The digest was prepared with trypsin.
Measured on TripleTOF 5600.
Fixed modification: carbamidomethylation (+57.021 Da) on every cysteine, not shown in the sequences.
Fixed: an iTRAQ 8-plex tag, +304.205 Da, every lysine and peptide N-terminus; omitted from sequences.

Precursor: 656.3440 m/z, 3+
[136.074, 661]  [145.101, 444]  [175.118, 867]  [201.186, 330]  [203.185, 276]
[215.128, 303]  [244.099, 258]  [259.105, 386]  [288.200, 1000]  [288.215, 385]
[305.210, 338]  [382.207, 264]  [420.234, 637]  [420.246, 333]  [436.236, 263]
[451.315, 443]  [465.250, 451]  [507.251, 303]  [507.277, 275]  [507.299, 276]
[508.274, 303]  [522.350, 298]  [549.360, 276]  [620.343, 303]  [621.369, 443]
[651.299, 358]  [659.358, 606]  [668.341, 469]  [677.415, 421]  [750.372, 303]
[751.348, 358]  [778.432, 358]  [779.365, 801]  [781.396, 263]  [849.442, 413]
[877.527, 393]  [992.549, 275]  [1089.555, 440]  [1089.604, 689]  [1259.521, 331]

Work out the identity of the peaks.
175.118 = y1, 288.200 = y2, 778.432 = y6, 877.527 = y7, 992.549 = y8, 1089.604 = y9, 465.250 = b1, 651.299 = b3, 779.365 = b4, 382.207 = internal-GQVP, 305.210 = whole tag

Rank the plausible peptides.
CEGQVPDVTFELLR (prob. 99%)

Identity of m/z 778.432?
m/z 778.432, ion y6, the last 6 residues (TFELLR), charge 1+.

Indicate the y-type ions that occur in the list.
y1, y2, y6, y7, y8 and y9.

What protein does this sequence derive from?
Ig-like domain-containing protein (A1BG, A0ABI8APP3), residues 431 to 444.

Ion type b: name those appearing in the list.
b1, b3 and b4.